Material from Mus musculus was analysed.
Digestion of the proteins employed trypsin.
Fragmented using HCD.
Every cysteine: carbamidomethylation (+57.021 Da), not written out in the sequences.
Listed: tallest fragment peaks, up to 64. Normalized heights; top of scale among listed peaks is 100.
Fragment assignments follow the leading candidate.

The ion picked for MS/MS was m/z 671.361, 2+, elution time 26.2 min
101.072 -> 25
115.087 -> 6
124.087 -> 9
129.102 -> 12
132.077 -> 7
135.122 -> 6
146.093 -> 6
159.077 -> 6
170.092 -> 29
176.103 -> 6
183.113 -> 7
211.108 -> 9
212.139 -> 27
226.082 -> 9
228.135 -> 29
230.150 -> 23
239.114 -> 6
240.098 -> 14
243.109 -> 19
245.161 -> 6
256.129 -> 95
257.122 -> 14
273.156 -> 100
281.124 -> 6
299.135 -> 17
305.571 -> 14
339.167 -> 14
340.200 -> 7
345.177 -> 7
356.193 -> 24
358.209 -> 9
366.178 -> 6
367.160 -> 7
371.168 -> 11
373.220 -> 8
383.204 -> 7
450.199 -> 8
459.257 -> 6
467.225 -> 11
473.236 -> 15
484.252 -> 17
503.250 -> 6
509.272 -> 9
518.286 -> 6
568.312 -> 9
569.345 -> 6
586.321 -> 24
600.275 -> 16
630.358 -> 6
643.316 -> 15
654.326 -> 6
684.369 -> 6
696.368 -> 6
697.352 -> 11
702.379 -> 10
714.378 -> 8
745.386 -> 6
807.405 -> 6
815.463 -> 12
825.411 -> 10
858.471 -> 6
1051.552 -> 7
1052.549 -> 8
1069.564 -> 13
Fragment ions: immonium Q = 101.072; y1-NH3+ = 159.077; y1+ = 176.103; b2-NH3+ = 211.108; int. TK-H2O = 212.139; b2+ = 228.135; int. TK = 230.150; int. NQ = 243.109; y2-NH3+ = 256.129; int. QQ = 257.122; y2+ = 273.156; b3-NH3+ = 339.167; int. TKQ-H2O = 340.200; int. DTK = 345.177; b3+ = 356.193; int. TKQ = 358.209; int. NQQ = 371.168; y3-H2O+ = 383.204; b4-NH3+ = 467.225; int. DTKQ = 473.236; b4+ = 484.252; y5+ = 630.358; y6+ = 745.386; y7+ = 858.471; b9-H2O+ = 1051.552; b9-H2O+ isotope = 1052.549; b9+ = 1069.564
ID: INQQLDTKQPR[Deamidated]
How sure: 90%
Close rivals: none
Modifications: citrullination on R11 | Theoretical neutral mass: 1340.7048 Da | Share of listed intensity explained: 59% | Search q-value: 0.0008 | Precursor neutral mass: 1340.707 Da | Order taken from the database: I1-N2, T7-Q9